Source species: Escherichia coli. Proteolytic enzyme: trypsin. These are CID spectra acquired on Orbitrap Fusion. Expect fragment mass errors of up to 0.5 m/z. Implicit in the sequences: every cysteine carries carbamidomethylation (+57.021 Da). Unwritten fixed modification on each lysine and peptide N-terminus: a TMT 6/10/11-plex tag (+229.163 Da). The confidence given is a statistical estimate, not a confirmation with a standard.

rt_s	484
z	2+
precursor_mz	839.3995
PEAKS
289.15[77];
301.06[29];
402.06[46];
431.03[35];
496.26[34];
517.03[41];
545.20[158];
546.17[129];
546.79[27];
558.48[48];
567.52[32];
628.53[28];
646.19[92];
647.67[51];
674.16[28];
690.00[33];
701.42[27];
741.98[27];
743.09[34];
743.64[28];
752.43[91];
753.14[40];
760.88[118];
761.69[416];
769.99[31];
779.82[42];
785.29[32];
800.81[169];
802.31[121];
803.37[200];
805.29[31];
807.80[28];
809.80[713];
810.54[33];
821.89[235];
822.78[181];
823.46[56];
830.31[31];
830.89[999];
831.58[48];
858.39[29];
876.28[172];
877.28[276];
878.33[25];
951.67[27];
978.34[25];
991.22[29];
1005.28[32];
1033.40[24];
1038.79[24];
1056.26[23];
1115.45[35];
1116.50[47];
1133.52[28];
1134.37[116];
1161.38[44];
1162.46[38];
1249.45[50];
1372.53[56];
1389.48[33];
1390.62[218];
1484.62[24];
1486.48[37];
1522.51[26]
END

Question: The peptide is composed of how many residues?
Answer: It contains 13 residues.

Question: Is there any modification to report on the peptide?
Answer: No modifications to list.

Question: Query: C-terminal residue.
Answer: It is arginine (R).

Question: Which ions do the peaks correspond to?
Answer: {"y(3)": 289.15, "y(6)": 646.19, "y(7)": 802.31, "b(1)": 301.06, "b(3)": 545.20, "b(4)": 674.16, "b(6)": 876.28, "b(8)": 1161.38, "b(10)": 1389.48, "b(12)^2": 752.43, "y(7)-NH3": 785.29, "y(10)-H2O": 1115.45, "y(10)-NH3": 1116.50, "b(6)-H2O": 858.39, "b(10)-NH3": 1372.53, "b(12)-NH3": 1486.48, "precursor-H2O^2": 830.31, "b(8) iso1": 1162.46}

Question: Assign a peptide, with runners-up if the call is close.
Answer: AEDESDREVEGGR (confidence 99%)

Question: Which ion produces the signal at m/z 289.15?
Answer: At m/z 289.15 the ion is y(3), which denotes the last 3 residues (GGR), charge 1+.

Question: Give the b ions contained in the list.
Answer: b1, b3, b4, b6, b8, b10 and b12.

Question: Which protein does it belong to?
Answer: Translation initiation factor IF-2 (infB, P0A706), residues 239 to 251.